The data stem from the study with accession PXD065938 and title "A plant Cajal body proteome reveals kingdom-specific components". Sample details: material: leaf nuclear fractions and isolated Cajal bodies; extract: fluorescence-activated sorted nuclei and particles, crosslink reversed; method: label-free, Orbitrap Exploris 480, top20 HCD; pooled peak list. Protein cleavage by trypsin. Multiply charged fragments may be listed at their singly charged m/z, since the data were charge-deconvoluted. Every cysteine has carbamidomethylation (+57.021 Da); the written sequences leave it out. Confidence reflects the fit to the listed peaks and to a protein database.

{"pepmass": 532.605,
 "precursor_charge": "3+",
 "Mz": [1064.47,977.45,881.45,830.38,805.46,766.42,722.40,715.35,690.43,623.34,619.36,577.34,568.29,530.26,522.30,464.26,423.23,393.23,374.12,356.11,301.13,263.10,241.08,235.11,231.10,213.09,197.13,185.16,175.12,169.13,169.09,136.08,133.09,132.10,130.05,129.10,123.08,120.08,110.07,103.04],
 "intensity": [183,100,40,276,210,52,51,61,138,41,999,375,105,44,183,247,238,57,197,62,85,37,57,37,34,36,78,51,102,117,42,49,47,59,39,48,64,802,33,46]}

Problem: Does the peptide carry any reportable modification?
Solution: No, none to report.

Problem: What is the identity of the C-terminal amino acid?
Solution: It is arginine (R).

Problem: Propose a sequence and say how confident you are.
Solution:
#1 YHGPLFDFPVFTR (confidence 99%)

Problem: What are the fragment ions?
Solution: y1 at 175.12; y3 at 423.23; y4 at 522.30; y5 at 619.36; y6 at 766.42; y7 at 881.45; b2 at 301.13; b5 at 568.29; b6 at 715.35; b7 at 830.38; b8 at 977.45; PV-CO internal at 169.13; PV internal at 197.13; FD-CO internal at 235.11; FD internal at 263.10; immonium H at 110.07; immonium F at 120.08; immonium Y at 136.08